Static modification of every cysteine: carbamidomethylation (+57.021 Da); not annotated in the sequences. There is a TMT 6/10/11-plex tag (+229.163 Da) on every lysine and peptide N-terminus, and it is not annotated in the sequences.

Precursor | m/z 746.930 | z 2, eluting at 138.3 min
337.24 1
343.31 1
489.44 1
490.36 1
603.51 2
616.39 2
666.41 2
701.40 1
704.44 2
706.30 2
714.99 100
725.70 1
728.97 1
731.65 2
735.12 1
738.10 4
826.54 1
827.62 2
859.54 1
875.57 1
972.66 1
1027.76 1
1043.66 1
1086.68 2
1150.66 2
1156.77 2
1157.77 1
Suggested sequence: LFLQQIAGAM[+15.9949]R [fairly high]
PTMs: oxidation on M10
Intensity explained: 7%
Bond coverage: 4 of 10
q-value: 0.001
Observed mass: 1491.845 Da
Peak assignments: 738.10 [parent-H2O^2+], 859.54 [b5], 972.66 [b6], 1043.66 [b7], 1150.66 [y10]

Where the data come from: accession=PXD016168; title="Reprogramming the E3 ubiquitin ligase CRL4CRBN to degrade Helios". Sampled organism(s): Homo sapiens. The enzyme used for digestion was trypsin. The peptide ions were fragmented by CID; the mass spectrometer was Orbitrap Fusion Lumos. Fragment masses are of low resolution, good to about 0.5 m/z.